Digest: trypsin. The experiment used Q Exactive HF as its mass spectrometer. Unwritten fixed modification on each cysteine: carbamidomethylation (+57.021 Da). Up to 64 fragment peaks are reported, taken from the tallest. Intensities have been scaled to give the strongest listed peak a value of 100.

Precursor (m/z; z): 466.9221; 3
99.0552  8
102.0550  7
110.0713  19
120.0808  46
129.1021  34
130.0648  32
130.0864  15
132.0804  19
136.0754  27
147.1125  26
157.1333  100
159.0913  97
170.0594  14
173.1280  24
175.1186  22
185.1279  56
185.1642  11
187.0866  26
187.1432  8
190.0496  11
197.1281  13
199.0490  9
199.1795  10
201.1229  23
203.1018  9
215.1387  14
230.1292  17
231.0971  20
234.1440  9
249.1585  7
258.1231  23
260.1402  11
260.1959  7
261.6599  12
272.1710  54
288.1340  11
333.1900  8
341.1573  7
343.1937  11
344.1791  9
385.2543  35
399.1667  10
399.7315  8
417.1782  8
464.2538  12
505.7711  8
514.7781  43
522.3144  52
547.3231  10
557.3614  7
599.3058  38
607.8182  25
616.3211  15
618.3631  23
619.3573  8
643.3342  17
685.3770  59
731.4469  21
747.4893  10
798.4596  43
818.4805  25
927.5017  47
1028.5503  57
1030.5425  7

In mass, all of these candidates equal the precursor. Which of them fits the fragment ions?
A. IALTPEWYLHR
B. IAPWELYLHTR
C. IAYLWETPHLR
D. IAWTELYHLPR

Option D. Matched b and y ions by option: 4 for A, 4 for B, 6 for C and 16 for D.

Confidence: secure
Peak annotations: y1 (175.1186), y2 (272.1710), y3 (385.2543), y4 (522.3144), y4++ (261.6599), y5 (685.3770), y5++ (343.1937), y6 (798.4596), y6++ (399.7315), y7 (927.5017), y7++ (464.2538), y8 (1028.5503), y8++ (514.7781), y9++ (607.8182), y10++ (643.3342), b2 (185.1279), y8-H2O++ (505.7711), y9-NH3++ (599.3058), a2 (157.1333), int TE-CO (203.1018), int AW-CO (230.1292), int TE (231.0971), int AW (258.1231), int WT-CO (260.1402), int WT (288.1340), int TEL (344.1791), int WTE-H2O (399.1667), int WTE (417.1782), imm(E) (102.0550), imm(H) (110.0713), imm(Y) (136.0754), imm(W) (159.0913)